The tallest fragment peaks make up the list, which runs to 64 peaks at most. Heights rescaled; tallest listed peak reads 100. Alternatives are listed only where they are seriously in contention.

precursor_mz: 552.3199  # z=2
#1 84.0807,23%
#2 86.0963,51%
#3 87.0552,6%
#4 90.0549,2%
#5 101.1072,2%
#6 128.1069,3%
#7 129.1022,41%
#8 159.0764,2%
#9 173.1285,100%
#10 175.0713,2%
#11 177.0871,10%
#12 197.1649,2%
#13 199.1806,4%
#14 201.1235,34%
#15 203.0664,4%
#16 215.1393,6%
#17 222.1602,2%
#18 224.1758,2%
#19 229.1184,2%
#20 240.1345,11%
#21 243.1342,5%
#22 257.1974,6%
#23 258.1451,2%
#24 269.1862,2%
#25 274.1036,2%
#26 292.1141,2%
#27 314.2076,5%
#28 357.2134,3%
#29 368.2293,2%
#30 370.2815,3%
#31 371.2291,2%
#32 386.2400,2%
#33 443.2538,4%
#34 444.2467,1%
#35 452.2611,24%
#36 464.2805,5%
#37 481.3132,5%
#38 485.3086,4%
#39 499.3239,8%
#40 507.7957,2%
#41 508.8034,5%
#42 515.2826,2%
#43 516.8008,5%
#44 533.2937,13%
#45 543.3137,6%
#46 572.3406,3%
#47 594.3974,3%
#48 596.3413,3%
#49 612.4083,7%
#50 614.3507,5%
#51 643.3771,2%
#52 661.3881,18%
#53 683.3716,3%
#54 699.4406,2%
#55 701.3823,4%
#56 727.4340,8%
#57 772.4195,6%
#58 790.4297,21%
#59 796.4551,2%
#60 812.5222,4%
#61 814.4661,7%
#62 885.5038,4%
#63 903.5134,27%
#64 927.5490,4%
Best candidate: SLLEKKLDSA [99%]
PTMs: none
Calculated monoisotopic mass: 1102.6234 Da
Intensity explained: 77%
Bonds covered: 9 of 9
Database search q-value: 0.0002
Protein match: Dynactin subunit 1 (DCTN1, Q14203)
Species: Homo sapiens
Neutral mass: 1102.625 Da
Peak assignments:
#1 84.0807,23% = K-NH3 immonium
#2 86.0963,51% = L/I immonium
#3 87.0552,6% = n/a
#4 90.0549,2% = y1+
#5 101.1072,2% = K immonium
#6 128.1069,3% = n/a
#7 129.1022,41% = n/a
#8 159.0764,2% = y2-H2O+
#9 173.1285,100% = a2+
#10 175.0713,2% = internal-DS-CO
#11 177.0871,10% = y2+
#12 197.1649,2% = n/a
#13 199.1806,4% = n/a
#14 201.1235,34% = b2+
#15 203.0664,4% = internal-DS
#16 215.1393,6% = internal-LE-CO
#17 222.1602,2% = n/a
#18 224.1758,2% = n/a
#19 229.1184,2% = internal-LD
#20 240.1345,11% = n/a
#21 243.1342,5% = internal-LE
#22 257.1974,6% = internal-KK
#23 258.1451,2% = y5-H2O++
#24 269.1862,2% = n/a
#25 274.1036,2% = y3-H2O+
#26 292.1141,2% = y3+
#27 314.2076,5% = b3+
#28 357.2134,3% = internal-KLD
#29 368.2293,2% = internal-EKK-H2O
#30 370.2815,3% = internal-KKL
#31 371.2291,2% = internal-LEK
#32 386.2400,2% = internal-EKK
#33 443.2538,4% = b4+
#34 444.2467,1% = internal-KLDS
#35 452.2611,24% = y8++
#36 464.2805,5% = b8++
#37 481.3132,5% = n/a
#38 485.3086,4% = internal-KKLD
#39 499.3239,8% = internal-LEKK
#40 507.7957,2% = b9++
#41 508.8034,5% = y9++
#42 515.2826,2% = y5-H2O+
#43 516.8008,5% = n/a
#44 533.2937,13% = y5+
#45 543.3137,6% = p-H2O++
#46 572.3406,3% = n/a
#47 594.3974,3% = n/a
#48 596.3413,3% = n/a
#49 612.4083,7% = n/a
#50 614.3507,5% = n/a
#51 643.3771,2% = y6-H2O+
#52 661.3881,18% = y6+
#53 683.3716,3% = n/a
#54 699.4406,2% = b6+
#55 701.3823,4% = n/a
#56 727.4340,8% = n/a
#57 772.4195,6% = y7-H2O+
#58 790.4297,21% = y7+
#59 796.4551,2% = n/a
#60 812.5222,4% = b7+
#61 814.4661,7% = n/a
#62 885.5038,4% = y8-H2O+
#63 903.5134,27% = y8+
#64 927.5490,4% = b8+

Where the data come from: Material from Homo sapiens was analysed. Sample conditions: run type: fraction series; strain: SK-N-MC expressing HLA-A*02:01; material: cells; health: Ewing sarcoma; treatment: interferon gamma; dose: 100 IU/mL; time: 24 h; extract: HLA class I peptides (bb7.2 immunoprecipitation); fraction: 6. The experiment did not involve protease digestion of the sample. The mass spectrometer used was Orbitrap Fusion, with HCD as the fragmentation method.